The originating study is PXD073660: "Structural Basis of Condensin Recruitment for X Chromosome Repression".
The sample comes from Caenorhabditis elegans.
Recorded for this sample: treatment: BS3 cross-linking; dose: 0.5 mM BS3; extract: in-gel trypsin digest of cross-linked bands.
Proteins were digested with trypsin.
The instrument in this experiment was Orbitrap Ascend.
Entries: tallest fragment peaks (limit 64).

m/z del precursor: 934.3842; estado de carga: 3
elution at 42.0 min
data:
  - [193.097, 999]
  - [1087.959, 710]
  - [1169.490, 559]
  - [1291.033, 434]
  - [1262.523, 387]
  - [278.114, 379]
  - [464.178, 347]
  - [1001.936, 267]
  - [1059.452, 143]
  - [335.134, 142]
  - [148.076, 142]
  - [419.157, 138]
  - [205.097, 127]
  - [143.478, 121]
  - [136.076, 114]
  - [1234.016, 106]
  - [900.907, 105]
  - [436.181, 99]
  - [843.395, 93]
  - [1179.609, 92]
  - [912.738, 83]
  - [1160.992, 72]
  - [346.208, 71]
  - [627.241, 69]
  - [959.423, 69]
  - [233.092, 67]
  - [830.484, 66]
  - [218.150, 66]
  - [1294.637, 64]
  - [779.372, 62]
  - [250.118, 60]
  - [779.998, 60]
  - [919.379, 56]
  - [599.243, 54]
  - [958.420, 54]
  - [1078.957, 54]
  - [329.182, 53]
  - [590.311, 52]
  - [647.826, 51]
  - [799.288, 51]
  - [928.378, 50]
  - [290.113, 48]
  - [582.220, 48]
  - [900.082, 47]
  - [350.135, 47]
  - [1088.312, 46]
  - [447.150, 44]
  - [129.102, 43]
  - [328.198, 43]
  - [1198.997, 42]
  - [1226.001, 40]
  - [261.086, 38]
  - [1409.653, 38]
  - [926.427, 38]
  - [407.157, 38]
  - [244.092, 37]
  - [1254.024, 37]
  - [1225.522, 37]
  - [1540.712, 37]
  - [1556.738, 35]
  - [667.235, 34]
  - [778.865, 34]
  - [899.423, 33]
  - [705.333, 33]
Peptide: (cam)-YGGEYGDSDDEFDDSFDRQSIQAK
Chance of being right: 0.70
Not ruled out: none in contention
Precursor neutral mass: 2800.131 Da
Annotation: y(1)-H2O = 129.102; imm Y = 136.076; a(1) = 193.097; y(2) = 218.150; int GGE = 244.092; a(2) = 250.118; b(2) = 278.114; y(3)-H2O = 328.198; y(3)-NH3 = 329.182; b(3) = 335.134; y(3) = 346.208; int GEY = 350.135; int GGEY = 407.157; a(4) = 436.181; b(4) = 464.178; y(10)^2+ = 590.311; a(5) = 599.243; b(5) = 627.241; y(11)^2+ = 647.826; y(12)^2+ = 705.333; y(13)^2+ = 778.865; y(13)^2+ iso1 = 779.372; b(7) = 799.288; y(7) = 830.484; y(14)^2+ = 843.395; y(15)^2+ = 900.907; parent-H2O^3+ = 928.378; y(16)^2+ = 958.420; y(17)^2+ = 1001.936; y(18)^2+ = 1059.452; y(19)-H2O^2+ = 1078.957; y(19)^2+ = 1087.959; y(20)^2+ = 1169.490; y(10) = 1179.609; y(21)^2+ = 1234.016; y(22)-NH3^2+ = 1254.024; y(22)^2+ = 1262.523; y(23)^2+ = 1291.033; y(11) = 1294.637; y(12) = 1409.653; y(13) = 1556.738